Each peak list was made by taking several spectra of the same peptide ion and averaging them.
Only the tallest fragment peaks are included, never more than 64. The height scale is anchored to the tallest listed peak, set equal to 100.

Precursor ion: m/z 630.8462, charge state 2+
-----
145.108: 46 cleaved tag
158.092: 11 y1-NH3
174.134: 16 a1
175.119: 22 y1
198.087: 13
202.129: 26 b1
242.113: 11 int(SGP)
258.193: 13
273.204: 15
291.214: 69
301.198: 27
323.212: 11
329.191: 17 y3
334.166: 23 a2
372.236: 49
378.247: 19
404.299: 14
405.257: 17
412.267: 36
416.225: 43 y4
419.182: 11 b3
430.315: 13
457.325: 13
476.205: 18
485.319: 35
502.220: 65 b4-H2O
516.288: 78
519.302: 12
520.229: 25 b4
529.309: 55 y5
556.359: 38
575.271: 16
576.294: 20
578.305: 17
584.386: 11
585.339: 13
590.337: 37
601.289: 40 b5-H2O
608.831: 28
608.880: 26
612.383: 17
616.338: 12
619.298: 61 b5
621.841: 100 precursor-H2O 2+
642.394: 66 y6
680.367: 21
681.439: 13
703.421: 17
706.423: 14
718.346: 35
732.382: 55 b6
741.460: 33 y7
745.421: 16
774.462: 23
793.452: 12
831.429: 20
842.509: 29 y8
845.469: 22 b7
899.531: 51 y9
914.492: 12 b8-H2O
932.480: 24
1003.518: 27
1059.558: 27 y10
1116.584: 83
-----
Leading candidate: [+144.1021]-GC[+57.0215]GTVLLSGPR
Assignment confidence: 99%
Mods: an iTRAQ 4-plex tag on the N-terminus and carbamidomethylation on C2
Residues the ladder does not order: G9-P10

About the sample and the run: Source organism: Plasmodium falciparum. Fragmentation was done with HCD.